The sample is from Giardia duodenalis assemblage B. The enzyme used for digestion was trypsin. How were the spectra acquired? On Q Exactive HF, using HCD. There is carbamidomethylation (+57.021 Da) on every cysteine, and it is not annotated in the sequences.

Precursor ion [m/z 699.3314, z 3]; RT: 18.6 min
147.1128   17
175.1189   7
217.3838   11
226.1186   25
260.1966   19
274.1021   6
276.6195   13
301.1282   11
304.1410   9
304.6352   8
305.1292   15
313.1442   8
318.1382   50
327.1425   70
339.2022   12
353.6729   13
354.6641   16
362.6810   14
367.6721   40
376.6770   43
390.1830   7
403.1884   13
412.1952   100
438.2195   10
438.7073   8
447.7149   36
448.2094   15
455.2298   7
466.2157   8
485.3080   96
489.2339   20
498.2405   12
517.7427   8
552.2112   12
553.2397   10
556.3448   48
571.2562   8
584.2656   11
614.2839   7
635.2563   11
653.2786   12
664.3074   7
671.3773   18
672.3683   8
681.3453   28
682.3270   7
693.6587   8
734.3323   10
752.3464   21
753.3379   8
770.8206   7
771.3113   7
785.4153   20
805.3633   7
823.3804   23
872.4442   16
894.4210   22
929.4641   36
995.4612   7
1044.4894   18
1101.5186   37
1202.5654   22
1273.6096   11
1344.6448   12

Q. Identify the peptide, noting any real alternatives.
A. HYNHTVAATGDGSNDAPQLK
Certainty: 0.99

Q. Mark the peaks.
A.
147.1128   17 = y1+
175.1189   7 = unknown
217.3838   11 = unknown
226.1186   25 = int. PQ
260.1966   19 = y2+
274.1021   6 = int. TGD
276.6195   13 = b4++
301.1282   11 = b2+
304.1410   9 = unknown
304.6352   8 = unknown
305.1292   15 = unknown
313.1442   8 = unknown
318.1382   50 = b5-H2O++
327.1425   70 = b5++
339.2022   12 = int. PQL
353.6729   13 = unknown
354.6641   16 = unknown
362.6810   14 = unknown
367.6721   40 = b6-H2O++
376.6770   43 = b6++
390.1830   7 = unknown
403.1884   13 = b7-H2O++
412.1952   100 = b7++
438.2195   10 = unknown
438.7073   8 = b8-H2O++
447.7149   36 = b8++
448.2094   15 = unknown
455.2298   7 = unknown
466.2157   8 = unknown
485.3080   96 = y4+
489.2339   20 = b9-H2O++
498.2405   12 = b9++
517.7427   8 = b10-H2O++
552.2112   12 = unknown
553.2397   10 = unknown
556.3448   48 = y5+
571.2562   8 = unknown
584.2656   11 = b11++
614.2839   7 = unknown
635.2563   11 = unknown
653.2786   12 = b5+
664.3074   7 = y14-NH3++
671.3773   18 = y6+
672.3683   8 = unknown
681.3453   28 = unknown
682.3270   7 = unknown
693.6587   8 = precursor-NH3+++
734.3323   10 = b6-H2O+
752.3464   21 = b6+
753.3379   8 = unknown
770.8206   7 = b15++
771.3113   7 = unknown
785.4153   20 = y7+
805.3633   7 = unknown
823.3804   23 = b7+
872.4442   16 = y8+
894.4210   22 = b8+
929.4641   36 = y9+
995.4612   7 = b9+
1044.4894   18 = y10+
1101.5186   37 = y11+
1202.5654   22 = y12+
1273.6096   11 = y13+
1344.6448   12 = y14+

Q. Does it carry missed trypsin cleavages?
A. No site was missed.

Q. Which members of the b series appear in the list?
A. b2, b4, b5, b6, b7, b8, b9, b11 and b15.

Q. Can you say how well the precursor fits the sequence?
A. The calculated m/z comes out at 699.3312, for an error of +0.2 ppm.